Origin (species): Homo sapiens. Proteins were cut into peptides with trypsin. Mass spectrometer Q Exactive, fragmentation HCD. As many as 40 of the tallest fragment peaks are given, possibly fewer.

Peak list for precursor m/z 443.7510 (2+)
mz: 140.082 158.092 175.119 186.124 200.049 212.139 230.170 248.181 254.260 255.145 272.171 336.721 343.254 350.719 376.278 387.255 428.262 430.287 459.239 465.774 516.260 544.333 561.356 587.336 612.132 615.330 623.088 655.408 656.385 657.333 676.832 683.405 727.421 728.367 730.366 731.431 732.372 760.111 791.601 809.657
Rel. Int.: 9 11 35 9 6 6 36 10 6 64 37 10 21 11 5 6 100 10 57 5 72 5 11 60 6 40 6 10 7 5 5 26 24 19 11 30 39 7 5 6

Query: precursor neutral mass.
885.487 Da, which is the difference m/z − 1.00728 multiplied by 2.

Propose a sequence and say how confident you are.
(+229.16)-GGDGVPR (85%)

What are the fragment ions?
y1 at 175.119; y2 at 272.171; y4 at 428.262; b3 at 459.239; b4 at 516.260; b5 at 615.330; y1-NH3 at 158.092; y2-NH3 at 255.145; a5 at 587.336; intact tag at 230.170

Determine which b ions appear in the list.
b3, b4 and b5.

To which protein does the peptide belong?
Late secretory pathway protein AVL9 homolog (AVL9, Q8NBF6), residues 7 to 13.

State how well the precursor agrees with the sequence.
The calculated value is m/z 443.7508, and the resulting error is +0.4 ppm.